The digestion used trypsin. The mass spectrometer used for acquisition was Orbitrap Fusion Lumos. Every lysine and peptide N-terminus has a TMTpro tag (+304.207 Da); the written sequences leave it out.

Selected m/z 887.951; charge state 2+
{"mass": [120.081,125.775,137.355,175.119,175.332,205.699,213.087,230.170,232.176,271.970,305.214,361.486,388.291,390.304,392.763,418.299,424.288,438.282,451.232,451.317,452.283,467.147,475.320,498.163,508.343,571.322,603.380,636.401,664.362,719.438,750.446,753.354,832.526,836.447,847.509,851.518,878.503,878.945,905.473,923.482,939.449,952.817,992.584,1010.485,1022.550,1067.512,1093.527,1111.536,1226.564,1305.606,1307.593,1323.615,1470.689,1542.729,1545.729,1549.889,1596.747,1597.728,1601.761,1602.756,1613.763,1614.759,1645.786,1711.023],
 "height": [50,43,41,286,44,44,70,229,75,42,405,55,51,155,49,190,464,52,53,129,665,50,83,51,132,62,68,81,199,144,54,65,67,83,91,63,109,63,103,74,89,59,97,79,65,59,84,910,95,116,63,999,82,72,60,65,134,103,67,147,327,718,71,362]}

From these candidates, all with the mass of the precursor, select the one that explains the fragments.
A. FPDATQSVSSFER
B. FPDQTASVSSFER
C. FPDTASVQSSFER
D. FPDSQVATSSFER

Answer: C
Matching b and y ions: 9 for A, 7 for B, 13 for C and 7 for D.

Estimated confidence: 99%
Annotation: 120.081 F immonium; 175.119 y1; 213.087 int(PD); 305.214 intact tag; 424.288 a1; 451.232 y3; 452.283 b1; 664.362 b3; 753.354 y6; 836.447 b5; 878.945 p-H2O(2+); 905.473 b6-H2O; 923.482 b6; 939.449 y8; 1010.485 y9; 1022.550 b7; 1093.527 y10-H2O; 1111.536 y10; 1226.564 y11; 1305.606 y12-H2O; 1323.615 y12